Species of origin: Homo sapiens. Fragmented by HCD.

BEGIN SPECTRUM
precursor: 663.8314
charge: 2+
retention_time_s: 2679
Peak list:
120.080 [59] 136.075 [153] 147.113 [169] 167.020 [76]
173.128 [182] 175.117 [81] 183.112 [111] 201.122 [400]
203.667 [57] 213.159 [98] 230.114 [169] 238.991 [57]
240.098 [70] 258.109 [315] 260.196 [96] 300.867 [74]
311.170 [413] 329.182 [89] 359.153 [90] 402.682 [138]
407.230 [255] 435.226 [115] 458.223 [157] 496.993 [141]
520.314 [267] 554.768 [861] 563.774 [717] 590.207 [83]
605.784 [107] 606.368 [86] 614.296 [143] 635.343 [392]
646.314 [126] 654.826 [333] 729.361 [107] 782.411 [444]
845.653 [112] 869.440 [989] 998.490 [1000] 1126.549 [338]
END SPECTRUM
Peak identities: {"immonium F": 120.080, "y1": 147.113, "a2": 173.128, "b2-H2O": 183.112, "b2": 201.122, "internal-TQ": 230.114, "internal-QE-H2O": 240.098, "internal-QE": 258.109, "y2": 260.196, "b3-H2O": 311.170, "b3": 329.182, "internal-TQE": 359.153, "y3": 407.230, "y7++": 435.226, "b4": 458.223, "y4": 520.314, "y9-H2O++": 554.768, "y9++": 563.774, "y10-NH3++": 605.784, "y10++": 614.296, "y5": 635.343, "precursor-H2O++": 654.826, "y6": 782.411, "y7": 869.440, "y8": 998.490, "y9": 1126.549}
Likeliest peptide: VTQESFDLM(ox)IK
P(correct): 99%
Competing matches: none close
Modifications: oxidation on M9 | Matched intensity: 86% | Taxon: Homo sapiens | Residues whose order the peaks leave open: none